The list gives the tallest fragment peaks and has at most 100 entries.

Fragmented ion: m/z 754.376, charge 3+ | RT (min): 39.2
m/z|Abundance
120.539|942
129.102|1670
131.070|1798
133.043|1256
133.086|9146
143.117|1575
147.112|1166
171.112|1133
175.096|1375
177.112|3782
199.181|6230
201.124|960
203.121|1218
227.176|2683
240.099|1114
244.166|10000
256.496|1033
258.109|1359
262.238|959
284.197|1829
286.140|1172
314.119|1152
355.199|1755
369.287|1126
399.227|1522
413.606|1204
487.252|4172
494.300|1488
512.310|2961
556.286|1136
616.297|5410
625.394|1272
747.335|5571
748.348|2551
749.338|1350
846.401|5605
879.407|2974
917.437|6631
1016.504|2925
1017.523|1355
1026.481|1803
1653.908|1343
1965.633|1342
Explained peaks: 147.112 -> y(1) | 244.166 -> y(2) | 487.252 -> y(5) | 616.297 -> y(6) | 747.335 -> y(7) | 846.401 -> y(8) | 917.437 -> y(9) | 1016.504 -> y(10) | 227.176 -> b(2) | 284.197 -> b(3) | 512.310 -> b(5) | 625.394 -> b(6) | 129.102 -> y(1)-H2O | 355.199 -> y(3)-H2O | 494.300 -> b(5)-H2O | 199.181 -> a(2) | 143.117 -> internal IG-CO | 171.112 -> internal IG | 286.140 -> internal GID | 399.227 -> internal IGID | 133.043 -> immonium C(cam)
Best hit: IIGIDLGTTNSC[+57.0215]VAVMEGGEPK (confident)
Monoisotopic mass: 2260.1079 Da
Matched intensity: 62%
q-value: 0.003

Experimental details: Digest: trypsin. The instrument in this experiment was Q Exactive HF; ions were fragmented by HCD.